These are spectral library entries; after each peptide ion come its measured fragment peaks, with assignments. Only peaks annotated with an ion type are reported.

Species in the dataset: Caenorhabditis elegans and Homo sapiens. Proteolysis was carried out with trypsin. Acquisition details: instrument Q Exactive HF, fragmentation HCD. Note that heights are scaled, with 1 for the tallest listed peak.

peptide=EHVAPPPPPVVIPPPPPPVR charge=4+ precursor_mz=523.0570
167.117 / 0.11 "int. PP-CO"
169.097 / 0.19 "int. AP"
169.133 / 0.56 "int. PV-CO"
171.112 / 0.12 "int. VA"
175.119 / 0.56 "y1+"
183.149 / 0.20 "int. IP-CO"
185.165 / 0.23 "int. VI-CO"
186.123 / 0.51 "y3++"
195.113 / 0.20 "int. PP"
197.128 / 0.73 "int. PV"
211.144 / 0.20 "int. IP"
213.158 / 0.15 "int. VI"
249.097 / 0.10 "b2-H2O+"
267.109 / 0.15 "b2+"
267.637 / 0.55 "b5++"
268.167 / 0.10 "int. VAP"
283.176 / 0.13 "y5++"
294.181 / 0.28 "int. PPV"
296.197 / 0.46 "int. PVV"
310.213 / 0.13 "int. VIP"
316.164 / 0.63 "b6++"
331.702 / 0.24 "y6++"
364.690 / 0.64 "b7++"
366.178 / 0.16 "b3+"
380.229 / 0.28 "y7++"
391.236 / 0.10 "int. PPPV"
393.249 / 0.38 "int. PPVV"
413.216 / 0.45 "b8++"
419.206 / 0.15 "b4-H2O+"
428.754 / 0.21 "y8++"
437.214 / 0.64 "b4+"
451.267 / 0.17 "y4-NH3+"
461.744 / 0.26 "b9++"
468.295 / 0.39 "y4+"
490.305 / 0.12 "int. PPPVV"
506.331 / 0.20 "int. PPVVI"
511.279 / 0.38 "b10++"
534.267 / 0.94 "b5+"
560.810 / 0.24 "b11++"
565.346 / 0.87 "y5+"
631.313 / 0.17 "b6+"
645.374 / 0.11 "y6-NH3+"
662.403 / 0.62 "y6+"
728.373 / 0.16 "b7+"
759.450 / 0.30 "y7+"
856.502 / 1.00 "y8+"
969.596 / 0.10 "y9+"
ID confidence: 0.99

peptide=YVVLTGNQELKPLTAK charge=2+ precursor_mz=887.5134
129.103 / 0.34 "y1-H2O+"
130.087 / 0.20 "y1-NH3+"
136.076 / 0.46 "imm. Y"
147.113 / 0.36 "y1+"
200.140 / 0.13 "y2-H2O+"
201.124 / 0.13 "y2-NH3+"
218.150 / 0.11 "y2+"
235.145 / 0.58 "a2+"
263.139 / 1.00 "b2+"
319.199 / 0.13 "y3+"
362.208 / 0.42 "b3+"
475.293 / 0.08 "b4+"
511.321 / 0.07 "y5-H2O+"
529.335 / 0.54 "y5+"
599.842 / 0.11 "y11++"
650.371 / 0.14 "y12++"
657.427 / 0.10 "y6+"
756.435 / 0.08 "y14++"
770.503 / 0.13 "y7+"
1198.671 / 0.20 "y11+"
1299.737 / 0.28 "y12+"
1412.814 / 0.14 "y13+"
1511.883 / 0.08 "y14+"
ID confidence: 0.99

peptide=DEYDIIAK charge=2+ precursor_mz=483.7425
84.045 / 0.12 "imm. E-H2O"
84.081 / 0.14 "imm. K-NH3"
86.097 / 0.51 "imm. L/I"
88.040 / 0.19 "a1+"
102.055 / 0.19 "imm. E"
129.102 / 0.28 "y1-H2O+"
130.086 / 0.31 "y1-NH3+"
136.076 / 0.50 "imm. Y"
147.113 / 0.34 "y1+"
185.129 / 0.03 "int. IA"
199.180 / 0.06 "int. II-CO"
200.139 / 0.06 "y2-H2O+"
201.123 / 0.07 "y2-NH3+"
217.082 / 1.00 "a2+"
218.150 / 0.44 "y2+"
227.174 / 0.06 "int. II"
229.118 / 0.09 "int. DI"
245.077 / 0.28 "b2+"
251.103 / 0.05 "int. YD-CO"
279.098 / 0.18 "int. YD"
331.234 / 0.21 "y3+"
342.203 / 0.07 "int. DII"
390.130 / 0.02 "b3-H2O+"
392.181 / 0.25 "int. YDI"
408.139 / 0.03 "b3+"
413.239 / 0.05 "int. DIIA"
444.320 / 0.11 "y4+"
505.263 / 0.03 "int. YDII"
523.165 / 0.02 "b4+"
559.346 / 0.18 "y5+"
722.409 / 0.21 "y6+"
ID confidence: 0.99

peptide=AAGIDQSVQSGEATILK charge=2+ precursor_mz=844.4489
129.102 / 0.97 "y1-H2O+"
130.086 / 0.52 "y1-NH3+"
143.082 / 0.27 "b2+"
147.113 / 1.00 "y1+"
200.102 / 0.55 "b3+"
242.150 / 0.39 "int. AGI"
258.110 / 0.18 "int. GEA"
260.196 / 0.36 "y2+"
285.191 / 0.53 "a4+"
286.139 / 0.30 "int. GID"
313.186 / 0.21 "b4+"
428.215 / 0.18 "b5+"
474.325 / 0.14 "y4+"
545.372 / 0.22 "y5+"
800.443 / 0.24 "y8-H2O+"
818.466 / 0.29 "y8+"
929.500 / 0.32 "y9-NH3+"
946.532 / 0.26 "y9+"
1045.587 / 0.28 "y10+"
1132.618 / 0.33 "y11+"
1375.689 / 0.41 "y13+"
ID confidence: 0.99

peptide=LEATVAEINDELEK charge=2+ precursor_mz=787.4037
129.103 / 0.62 "y1-H2O+"
130.087 / 0.19 "y1-NH3+"
147.113 / 0.44 "y1+"
215.139 / 0.72 "a2+"
243.134 / 1.00 "b2+"
258.144 / 0.19 "y2-H2O+"
284.126 / 0.23 "int. EAT-H2O"
302.137 / 0.08 "int. EAT"
314.172 / 0.31 "b3+"
343.198 / 0.11 "int. ATVA"
359.120 / 0.10 "int. NDE"
389.241 / 0.13 "y3+"
397.209 / 0.29 "b4-H2O+"
472.206 / 0.07 "int. EIND"
518.282 / 0.08 "y4+"
622.301 / 0.10 "y11-NH3++"
633.311 / 0.12 "y5+"
747.355 / 0.23 "y6+"
860.439 / 0.23 "y7+"
989.479 / 0.29 "y8+"
1060.518 / 0.75 "y9+"
1159.589 / 0.30 "y10+"
1260.630 / 0.14 "y11+"
1331.665 / 0.21 "y12+"
ID confidence: 0.99